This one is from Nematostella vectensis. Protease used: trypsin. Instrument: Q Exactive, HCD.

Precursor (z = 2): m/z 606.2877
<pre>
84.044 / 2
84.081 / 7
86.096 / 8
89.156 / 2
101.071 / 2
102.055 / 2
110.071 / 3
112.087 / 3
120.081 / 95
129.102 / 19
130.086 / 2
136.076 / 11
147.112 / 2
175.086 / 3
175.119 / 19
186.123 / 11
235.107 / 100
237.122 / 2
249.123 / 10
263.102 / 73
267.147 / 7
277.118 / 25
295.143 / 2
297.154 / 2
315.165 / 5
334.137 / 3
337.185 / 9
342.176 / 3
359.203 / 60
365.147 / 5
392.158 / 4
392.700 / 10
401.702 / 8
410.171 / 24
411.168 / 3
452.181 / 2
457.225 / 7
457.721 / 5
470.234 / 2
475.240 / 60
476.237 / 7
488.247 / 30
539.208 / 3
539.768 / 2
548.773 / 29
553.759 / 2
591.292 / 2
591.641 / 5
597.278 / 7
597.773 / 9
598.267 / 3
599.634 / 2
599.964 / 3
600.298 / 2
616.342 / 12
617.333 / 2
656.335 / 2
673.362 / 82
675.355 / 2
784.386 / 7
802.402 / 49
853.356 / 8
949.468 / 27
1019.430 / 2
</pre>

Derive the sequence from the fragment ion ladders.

Precursor m/z = 606.2877, charge = 2+, neutral mass = 1210.561 Da.

y fragments, read from the C-terminus, starting with one water and one proton (19.018):
y1 175.119: +156.101 = R
y3 359.203: +184.084 = a gap (could be P + S, in either order)
y4 488.247: +129.044 = E
y5 616.342: +128.095 = K
y6 673.362: +57.020 = G
y7 802.402: +129.040 = E
y8 949.468: +147.066 = F
What remains between the final y ion and the whole peptide (MH+)? 262.10 = a gap (could be D + F, or M + M, in either order)

We read the b series from the N-terminus, starting from a proton (1.007):
b2 263.102: +262.095 = a gap (could be D + F, or M + M, in either order)
b3 410.171: +147.069 = F
b4 539.208: +129.037 = E

That gives [262.095]FEGKE[184.084]R; these steps do not settle the rest.

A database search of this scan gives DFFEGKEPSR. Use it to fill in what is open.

262.095: DF, 262.095 by calculation
184.084: PS, 184.085 by calculation
Total: 1210.562 Da calculated, 1210.561 Da from the precursor.

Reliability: 0.99
Interpreted peaks: 235.107 a2 | 120.081 immonium F | 673.362 y6 | 263.102 b2 | 359.203 y3 | 475.240 y8(2+) | 802.402 y7 | 488.247 y4 | 548.773 y9(2+) | 949.468 y8 | 277.118 int. FE | 410.171 b3 | 175.119 y1 | 616.342 y5 | 186.123 int. GK | 392.700 y7-H2O(2+) | 249.123 int. FE-CO | 337.185 y6(2+) | 597.773 prec-NH3(2+) | 401.702 y7(2+) | 784.386 y7-H2O | 267.147 int. FF-CO | 84.081 immonium K-NH3 | 597.278 prec-H2O(2+) | 315.165 int. EGK | 392.158 b3-H2O | 334.137 int. FEG | 539.208 b4 | 342.176 y3-NH3 | 112.087 immonium R-NH3 | 297.154 int. EGK-H2O | 470.234 y4-H2O | 102.055 immonium E | 539.768 y9-H2O(2+) | 656.335 y6-NH3 | 295.143 int. FF | 84.044 immonium E-H2O | 1019.430 b9-H2O